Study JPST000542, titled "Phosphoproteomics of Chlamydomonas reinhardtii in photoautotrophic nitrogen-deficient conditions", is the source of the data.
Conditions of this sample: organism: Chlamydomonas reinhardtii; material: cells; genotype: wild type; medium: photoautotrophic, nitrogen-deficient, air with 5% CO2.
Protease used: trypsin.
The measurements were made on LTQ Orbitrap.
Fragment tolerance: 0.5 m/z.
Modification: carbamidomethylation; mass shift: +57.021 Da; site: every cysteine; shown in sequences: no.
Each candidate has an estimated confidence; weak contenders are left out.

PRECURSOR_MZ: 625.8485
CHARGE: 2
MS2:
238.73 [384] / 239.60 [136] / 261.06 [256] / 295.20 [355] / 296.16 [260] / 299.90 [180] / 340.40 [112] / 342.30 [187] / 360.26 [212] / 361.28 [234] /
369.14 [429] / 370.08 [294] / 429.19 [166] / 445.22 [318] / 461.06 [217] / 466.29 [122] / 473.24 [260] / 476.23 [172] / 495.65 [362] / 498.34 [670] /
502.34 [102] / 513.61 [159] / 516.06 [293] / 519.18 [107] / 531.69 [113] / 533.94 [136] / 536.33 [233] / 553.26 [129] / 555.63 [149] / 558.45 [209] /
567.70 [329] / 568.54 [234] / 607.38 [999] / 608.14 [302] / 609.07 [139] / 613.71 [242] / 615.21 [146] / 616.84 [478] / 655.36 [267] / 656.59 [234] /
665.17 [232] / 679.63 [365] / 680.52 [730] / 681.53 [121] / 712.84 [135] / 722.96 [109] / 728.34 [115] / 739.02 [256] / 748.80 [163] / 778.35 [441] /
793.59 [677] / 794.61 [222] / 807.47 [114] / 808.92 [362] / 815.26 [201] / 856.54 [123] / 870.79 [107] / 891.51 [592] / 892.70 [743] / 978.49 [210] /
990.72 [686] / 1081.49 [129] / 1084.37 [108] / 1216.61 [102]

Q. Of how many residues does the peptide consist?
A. 10 residues in total.

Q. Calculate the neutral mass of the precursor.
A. M = (m/z − 1.00728) × 2 = 1249.682 Da.

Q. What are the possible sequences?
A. YPVLLS[Phospho]PLIR (prob. 0.99)

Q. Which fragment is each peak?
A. b2 261.06 | b3 360.26 | a4 445.22 | b4 473.24 | y8(2+) or y9-H3PO4(2+) 495.65 | y4 498.34 | precursor-H2O(2+) 616.84 | b6-H3PO4 655.36 | y6-H3PO4 680.52 | y6-H3PO4 M+1 681.53 | y6 778.35 | y7-H3PO4 793.59 | y7-H3PO4 M+1 794.61 | y7 891.51 | y8-H3PO4 892.70 | b9-H3PO4 978.49 | y8 990.72

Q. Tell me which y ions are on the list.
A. y4, y6, y7 and y8.

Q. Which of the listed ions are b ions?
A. b2, b3 and b4.